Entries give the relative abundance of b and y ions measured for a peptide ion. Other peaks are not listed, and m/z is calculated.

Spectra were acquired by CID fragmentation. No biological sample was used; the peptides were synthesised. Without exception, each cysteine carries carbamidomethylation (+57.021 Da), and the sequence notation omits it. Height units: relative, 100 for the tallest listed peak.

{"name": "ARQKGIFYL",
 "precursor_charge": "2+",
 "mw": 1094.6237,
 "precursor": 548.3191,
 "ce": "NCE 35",
 "m_z": [228.146,271.164,295.165,327.706,356.204,401.240,434.750,442.234,482.772,484.299,512.801,541.320,555.318,612.339,654.405,740.434,801.473,868.493,964.536,1024.594],
 "RelativeIntensity": [5,1,43,4,5,18,1,9,100,28,1,5,1,1,66,2,67,4,5,1],
 "ion": ["b2","b5 2+","y2","b6 2+","b3","b7 2+","y7 2+","y3","b8 2+","b4","y8 2+","b5","y4","y5","b6","y6","b7","y7","b8","y8"]}

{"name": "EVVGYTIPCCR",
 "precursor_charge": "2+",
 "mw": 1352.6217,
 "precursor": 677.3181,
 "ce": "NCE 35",
 "m_z": [229.118,328.187,335.150,353.162,385.208,485.218,495.180,513.728,548.271,563.263,592.233,612.797,649.319,705.317,762.403,806.365,859.456,969.428,1019.487,1026.450,1125.518,1179.517,1224.586],
 "RelativeIntensity": [1,2,1,1,1,2,1,1,9,14,100,1,7,14,19,27,1,5,1,13,3,1,1],
 "ion": ["b2","b3","y2","y5 2+","b4","y7 2+","y3","y8 2+","b5","y9 2+","y4","y10 2+","b6","y5","b7","y6","b8","y7","b9","y8","y9","b10","y10"]}

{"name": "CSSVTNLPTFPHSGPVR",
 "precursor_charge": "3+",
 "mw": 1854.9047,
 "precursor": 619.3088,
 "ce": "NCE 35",
 "m_z": [175.119,186.124,214.634,248.070,258.150,274.187,326.680,335.102,371.240,375.206,428.262,434.170,448.741,499.264,515.294,535.218,547.791,604.333,649.261,652.353,661.354,671.316,711.878,714.832,749.405,761.412,762.345,791.870,804.928,841.404,848.444,896.474,960.445,997.521,1094.574,1107.514,1321.701],
 "RelativeIntensity": [1,1,1,12,1,1,3,7,2,7,4,5,5,4,6,4,76,22,3,5,34,2,100,2,18,31,15,1,64,2,6,3,1,1,10,1,1],
 "ion": ["y1","y3 2+","y4 2+","b2","y5 2+","y2","y6 2+","b3","y3","y7 2+","y4","b4","y8 2+","y9 2+","y5","b5","y10 2+","y11 2+","b6","y6","y12 2+","b12 2+","y13 2+","b13 2+","y7","y14 2+","b7","b15 2+","y15 2+","b16 2+","y16 2+","y8","b9","y9","y10","b10","y12"]}

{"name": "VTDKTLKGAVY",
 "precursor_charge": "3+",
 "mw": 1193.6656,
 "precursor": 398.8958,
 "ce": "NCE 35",
 "m_z": [201.123,222.626,269.155,273.150,316.150,325.697,329.692,352.187,376.221,393.740,409.208,422.250,444.245,507.303,537.303,545.293,548.306,650.387,658.377,751.435,786.472,843.493,879.530,914.531],
 "RelativeIntensity": [19,1,1,1,5,1,12,1,1,1,1,1,6,100,3,6,70,1,31,1,3,1,1,10],
 "ion": ["b2","b4 2+","y5 2+","b5 2+","b3","y6 2+","b6 2+","y3","y7 2+","b7 2+","y4","b8 2+","b4","b10 2+","y5","b5","y10 2+","y6","b6","y7","b7","b8","y8","b9"]}

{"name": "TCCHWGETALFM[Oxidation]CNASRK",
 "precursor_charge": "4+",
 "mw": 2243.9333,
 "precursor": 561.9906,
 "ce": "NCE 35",
 "m_z": [231.145,245.790,262.086,280.091,288.167,303.214,343.825,368.182,373.131,381.520,390.246,401.642,405.199,422.116,438.881,441.700,461.283,466.163,500.903,515.234,516.687,552.205,559.175,571.776,575.326,607.294,608.615,608.747,657.818,661.959,682.282,700.283,715.302,722.340,735.357,745.254,750.850,755.799,802.276,835.815,843.890,882.392,892.836,912.419,928.355,931.319,992.435,1029.460,1032.366,1103.403,1142.545,1216.487,1363.556],
 "RelativeIntensity": [4,1,6,1,1,1,2,1,5,3,2,3,1,2,4,4,3,7,2,20,8,19,1,18,6,20,10,10,29,100,4,3,33,12,5,2,25,2,2,1,11,1,1,2,1,3,1,1,1,1,1,1,1],
 "ion": ["y4 2+","y6 3+","b2","b4 2+","y5 2+","y2","y8 3+","y6 2+","b5 2+","y9 3+","y3","b6 2+","y10 3+","b3","y11 3+","y7 2+","y4","b7 2+","y13 3+","y8 2+","b8 2+","b9 2+","b4","y9 2+","y5","y10 2+","y15 3+","b10 2+","y11 2+","y16 3+","b11 2+","b17 3+","y17 3+","y12 2+","y6","b5","y13 2+","b12 2+","b6","b13 2+","y14 2+","y7","b14 2+","y15 2+","b15 2+","b7","y16 2+","y8","b8","b9","y9","b10","b11"]}

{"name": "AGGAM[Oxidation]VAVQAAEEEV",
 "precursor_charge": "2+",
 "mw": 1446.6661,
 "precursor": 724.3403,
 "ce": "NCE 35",
 "m_z": [247.129,257.124,376.171,404.160,503.228,505.214,574.265,576.251,647.288,673.334,775.347,801.392,872.429,874.415,943.467,945.452,1044.521,1072.509,1191.556,1201.552,1262.593,1319.615,1330.594],
 "RelativeIntensity": [6,9,4,6,28,12,49,19,32,100,65,38,28,28,40,27,9,29,7,17,1,1,7],
 "ion": ["y2","b4","y3","b5","b6","y4","b7","y5","y6","b8","y7","b9","b10","y8","b11","y9","y10","b12","y11","b13","y12","y13","b14"]}

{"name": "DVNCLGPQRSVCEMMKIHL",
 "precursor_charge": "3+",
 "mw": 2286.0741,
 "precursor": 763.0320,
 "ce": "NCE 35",
 "m_z": [215.103,269.161,321.194,329.146,382.245,451.235,489.176,510.340,531.251,564.267,580.785,602.260,624.301,641.380,659.282,693.816,702.351,756.334,766.381,772.421,814.907,823.858,843.418,884.393,889.378,899.960,901.463,953.426,979.975,1009.968,1036.997,1040.494,1061.494,1078.497,1086.531,1127.526,1160.562,1226.595,1247.594,1386.625,1403.696,1515.668,1531.754],
 "RelativeIntensity": [1,6,1,4,6,3,10,8,11,7,4,7,5,17,11,6,12,4,1,5,53,5,100,15,6,43,22,4,30,22,22,3,22,28,2,3,3,7,3,1,1,1,1],
 "ion": ["b2","y2","y5 2+","b3","y3","y7 2+","b4","y4","y8 2+","b10 2+","y9 2+","b5","y10 2+","y5","b6","b12 2+","y11 2+","b7","y12 2+","y6","y13 2+","b14 2+","y14 2+","b8","b15 2+","y15 2+","y7","b16 2+","y16 2+","b17 2+","y17 2+","b9","y8","b18 2+","y18 2+","b10","y9","b11","y10","b12","y11","b13","y12"]}

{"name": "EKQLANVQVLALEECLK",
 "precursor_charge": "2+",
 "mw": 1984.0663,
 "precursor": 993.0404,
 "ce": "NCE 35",
 "m_z": [386.203,420.228,456.251,488.263,499.287,549.270,562.327,570.325,601.826,651.360,654.388,678.313,684.367,708.382,718.909,783.430,783.436,791.397,800.442,862.434,863.446,864.472,911.495,928.519,975.518,1010.563,1074.586,1123.647,1194.684,1202.645,1301.713,1307.768,1415.756,1436.811,1486.793,1565.853,1599.877,1725.884,1727.936,1838.968],
 "RelativeIntensity": [7,9,1,3,5,21,2,13,1,1,6,35,5,1,1,15,15,42,1,64,33,17,8,18,100,8,35,16,14,71,34,14,53,10,35,5,17,2,7,1],
 "ion": ["b3","y3","b8 2+","y8 2+","b4","y4","b10 2+","b5","y10 2+","y11 2+","b12 2+","y5","b6","y12 2+","b13 2+","b14 2+","b7","y6","y14 2+","y7","b15 2+","y15 2+","b8","y16 2+","y8","b9","y9","b10","b11","y10","y11","b12","y12","b13","y13","b14","y14","b15","y15","b16"]}

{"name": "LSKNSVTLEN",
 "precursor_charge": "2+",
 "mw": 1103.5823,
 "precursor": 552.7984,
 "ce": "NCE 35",
 "m_z": [201.123,262.103,315.184,329.218,365.708,375.187,422.250,443.261,452.740,476.235,486.772,496.256,530.293,575.304,629.362,662.336,730.409,776.378,843.493,904.473,972.536,991.505],
 "RelativeIntensity": [7,27,1,4,2,20,4,10,1,80,52,7,18,9,100,3,38,9,57,23,55,9],
 "ion": ["b2","y2","b6 2+","b3","b7 2+","y3","b8 2+","b4","y8 2+","y4","b9 2+","y9 2+","b5","y5","b6","y6","b7","y7","b8","y8","b9","y9"]}

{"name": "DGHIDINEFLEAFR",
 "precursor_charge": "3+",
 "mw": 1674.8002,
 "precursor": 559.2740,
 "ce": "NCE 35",
 "m_z": [173.056,175.119,197.116,212.103,261.637,310.115,318.179,322.187,326.158,383.180,391.713,393.224,423.199,447.701,456.235,513.256,521.235,522.267,538.226,569.798,577.777,627.312,635.351,642.299,651.310,677.817,683.854,751.352,752.383,765.353,782.420,894.395,911.462,1025.505,1041.464,1138.589,1154.548,1354.627],
 "RelativeIntensity": [1,2,1,1,3,1,13,20,1,4,18,34,1,24,4,10,57,100,2,9,67,1,61,40,5,31,1,9,1,6,21,35,4,3,20,1,2,1],
 "ion": ["b2","y1","y3 2+","b4 2+","y4 2+","b3","y5 2+","y2","b6 2+","b7 2+","y6 2+","y3","b4","b8 2+","y7 2+","y8 2+","b9 2+","y4","b5","y9 2+","b10 2+","y10 2+","y5","b11 2+","b6","b12 2+","y11 2+","b13 2+","y12 2+","b7","y6","b8","y7","y8","b9","y9","b10","b12"]}